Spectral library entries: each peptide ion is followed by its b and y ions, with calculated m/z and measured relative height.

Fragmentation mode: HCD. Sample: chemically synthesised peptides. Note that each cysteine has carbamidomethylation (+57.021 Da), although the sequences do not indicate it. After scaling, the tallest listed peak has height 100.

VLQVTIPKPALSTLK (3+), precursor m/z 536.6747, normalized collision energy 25
147.11 | 2 [y1]
213.16 | 24 [b2]
260.20 | 1 [y2]
341.22 | 10 [b3]
361.24 | 1 [y3]
365.23 | 4 [y7 2+]
429.28 | 1 [y8 2+]
440.29 | 2 [b4]
448.28 | 1 [y4]
477.80 | 15 [y9 2+]
524.33 | 1 [b10 2+]
534.34 | 4 [y10 2+]
541.33 | 1 [b5]
561.36 | 1 [y5]
584.87 | 15 [y11 2+]
632.40 | 1 [y6]
634.40 | 33 [y12 2+]
654.42 | 1 [b6]
698.43 | 100 [y13 2+]
729.45 | 8 [y7]
731.46 | 1 [b14 2+]
754.97 | 24 [y14 2+]
857.55 | 1 [y8]
954.60 | 12 [y9]
1067.68 | 1 [y10]
1168.73 | 2 [y11]
1267.80 | 1 [y12]

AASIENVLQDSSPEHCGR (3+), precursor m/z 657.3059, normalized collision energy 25
143.08 | 16 [b2]
175.12 | 1 [y1]
230.11 | 13 [b3]
232.14 | 1 [y2]
265.12 | 1 [y4 2+]
343.20 | 3 [b4]
378.17 | 5 [y6 2+]
392.17 | 2 [y3]
421.68 | 3 [y7 2+]
465.20 | 5 [y8 2+]
472.24 | 3 [b5]
522.71 | 6 [y9 2+]
529.23 | 3 [y4]
586.28 | 1 [b6]
586.74 | 14 [y10 2+]
643.28 | 63 [y11 2+]
658.27 | 1 [y5]
685.35 | 3 [b7]
692.82 | 16 [y12 2+]
749.84 | 47 [y13 2+]
755.33 | 10 [y6]
798.44 | 1 [b8]
814.36 | 100 [y14 2+]
842.36 | 3 [y7]
870.90 | 24 [y15 2+]
914.42 | 65 [y16 2+]
926.49 | 1 [b9]
929.39 | 5 [y8]
949.94 | 4 [y17 2+]
1041.52 | 1 [b10]
1044.42 | 6 [y9]
1128.55 | 1 [b11]
1172.47 | 5 [y10]
1285.56 | 2 [y11]
1384.63 | 1 [y12]

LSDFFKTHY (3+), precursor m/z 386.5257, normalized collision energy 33
182.08 | 31 [y1]
201.12 | 4 [b2]
316.15 | 4 [b3]
319.14 | 100 [y2]
348.18 | 17 [y5 2+]
420.19 | 63 [y3]
421.71 | 51 [y6 2+]
479.23 | 22 [y7 2+]
522.74 | 30 [y8 2+]
548.28 | 69 [y4]
695.35 | 88 [y5]
842.42 | 35 [y6]
957.45 | 6 [y7]

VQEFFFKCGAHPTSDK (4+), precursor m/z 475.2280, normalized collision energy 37
147.11 | 60 [y1]
228.13 | 22 [b2]
262.14 | 18 [y2]
274.14 | 20 [y5 2+]
342.67 | 9 [y6 2+]
349.17 | 36 [y3]
450.22 | 36 [y4]
486.71 | 20 [y9 2+]
547.27 | 100 [y5]
550.76 | 24 [y10 2+]
624.30 | 13 [y11 2+]
684.33 | 15 [y6]
697.83 | 13 [y12 2+]
771.36 | 8 [y13 2+]
812.39 | 19 [y8]
972.42 | 32 [y9]
1100.52 | 7 [y10]

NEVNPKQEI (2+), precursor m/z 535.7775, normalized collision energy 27
132.10 | 18 [y1]
244.09 | 100 [b2]
261.14 | 5 [y2]
343.16 | 46 [b3]
364.70 | 2 [y6 2+]
389.20 | 7 [y3]
457.20 | 11 [b4]
470.23 | 6 [b8 2+]
517.30 | 15 [y4]
614.35 | 82 [y5]
682.35 | 2 [b6]
728.39 | 60 [y6]
810.41 | 15 [b7]
827.46 | 55 [y7]
939.45 | 20 [b8]
956.50 | 3 [y8]

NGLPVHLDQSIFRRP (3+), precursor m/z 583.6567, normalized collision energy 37
116.07 | 9 [y1]
172.07 | 57 [b2]
285.16 | 23 [b3]
452.26 | 24 [y7 2+]
509.78 | 9 [y8 2+]
566.32 | 24 [y9 2+]
634.85 | 38 [y10 2+]
684.38 | 31 [y11 2+]
732.91 | 100 [y12 2+]
903.52 | 6 [y7]

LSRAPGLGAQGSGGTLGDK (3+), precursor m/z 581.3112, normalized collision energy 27
147.11 | 4 [y1]
201.12 | 2 [b2]
262.14 | 1 [y2]
291.67 | 1 [b6 2+]
319.16 | 12 [y3]
348.21 | 7 [b7 2+]
357.22 | 2 [b3]
367.69 | 1 [y8 2+]
376.72 | 27 [b8 2+]
396.20 | 1 [y9 2+]
412.24 | 41 [b9 2+]
428.26 | 7 [b4]
432.25 | 5 [y4]
460.23 | 12 [y10 2+]
476.27 | 30 [b10 2+]
504.78 | 15 [b11 2+]
524.26 | 3 [y12 2+]
533.29 | 3 [y5]
548.30 | 6 [b12 2+]
590.31 | 8 [y6]
647.34 | 31 [y7]
657.84 | 3 [y15 2+]
693.35 | 2 [y16 2+]
695.42 | 35 [b7]
734.37 | 26 [y8]
752.44 | 35 [b8]
791.39 | 100 [y9]
814.92 | 2 [y18 2+]
823.48 | 42 [b9]
919.45 | 17 [y10]
951.54 | 5 [b10]
990.49 | 3 [y11]
1008.56 | 1 [b11]
1047.51 | 4 [y12]

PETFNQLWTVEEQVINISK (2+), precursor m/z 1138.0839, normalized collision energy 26
147.11 | 7 [y1]
227.10 | 20 [b2]
234.14 | 55 [y2]
328.15 | 28 [b3]
347.23 | 28 [y3]
461.27 | 100 [y4]
475.22 | 19 [b4]
574.36 | 55 [y5]
589.26 | 35 [b5]
673.42 | 24 [y6]
717.32 | 53 [b6]
801.48 | 19 [y7]
830.40 | 89 [b7]
930.53 | 31 [y8]
974.51 | 1 [y16 2+]
1016.48 | 52 [b8]
1025.04 | 6 [y17 2+]
1059.57 | 85 [y9]
1089.56 | 1 [y18 2+]
1117.53 | 18 [b9]
1158.64 | 43 [y10]
1216.60 | 22 [b10]
1259.68 | 96 [y11]
1345.64 | 9 [b11]
1445.76 | 80 [y12]
1474.68 | 4 [b12]
1558.85 | 23 [y13]
1602.74 | 3 [b13]
1686.91 | 4 [y14]
1701.81 | 5 [b14]
1814.90 | 5 [b15]

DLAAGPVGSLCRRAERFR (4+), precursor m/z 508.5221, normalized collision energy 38
175.12 | 55 [y1]
229.12 | 46 [b2]
300.16 | 13 [b3]
322.19 | 6 [y2]
469.92 | 5 [y11 3+]
478.29 | 5 [y3]
535.29 | 21 [y13 3+]
554.30 | 57 [y14 3+]
577.98 | 65 [y15 3+]
601.66 | 100 [y16 3+]
639.35 | 5 [y17 3+]
675.86 | 6 [y10 2+]
704.37 | 6 [y11 2+]